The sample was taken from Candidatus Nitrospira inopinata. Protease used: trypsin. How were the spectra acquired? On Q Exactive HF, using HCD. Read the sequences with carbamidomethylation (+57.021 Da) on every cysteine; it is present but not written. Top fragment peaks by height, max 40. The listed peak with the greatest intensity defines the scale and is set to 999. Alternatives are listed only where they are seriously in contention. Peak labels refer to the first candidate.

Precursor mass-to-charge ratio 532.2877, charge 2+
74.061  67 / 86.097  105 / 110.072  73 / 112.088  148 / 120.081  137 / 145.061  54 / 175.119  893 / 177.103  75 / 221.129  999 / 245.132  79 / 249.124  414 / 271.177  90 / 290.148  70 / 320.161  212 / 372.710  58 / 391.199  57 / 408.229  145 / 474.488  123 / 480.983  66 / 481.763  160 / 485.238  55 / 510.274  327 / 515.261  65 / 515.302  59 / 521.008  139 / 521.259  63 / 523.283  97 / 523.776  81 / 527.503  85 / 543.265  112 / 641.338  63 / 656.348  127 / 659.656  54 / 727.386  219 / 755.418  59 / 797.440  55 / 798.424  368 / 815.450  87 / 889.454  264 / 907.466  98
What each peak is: {"a1": 74.061, "immonium L/I": 86.097, "immonium R-NH3": 112.088, "immonium F": 120.081, "y1": 175.119, "a2": 221.129, "b2": 249.124, "y2": 290.148, "b3": 320.161, "y6^2": 372.710, "b4": 391.199, "y7^2": 408.229, "y8^2": 481.763, "prec-H2O^2": 523.283, "prec-NH3^2": 523.776, "y4-NH3": 543.265, "y5-NH3": 656.348, "y6-NH3": 727.386, "y7-H2O": 797.440, "y7-NH3": 798.424, "y7": 815.450, "b8": 889.454}
Assignment: TFAALNRDR (99%)
Error: +3.6 ppm
Explained intensity: 75%
Cleavages seen: 6 of 8
Protein match: DUF1318 domain-containing protein (NITINOP_0594, A0A0S4KM82)
Location: 179-187
Organism: Candidatus Nitrospira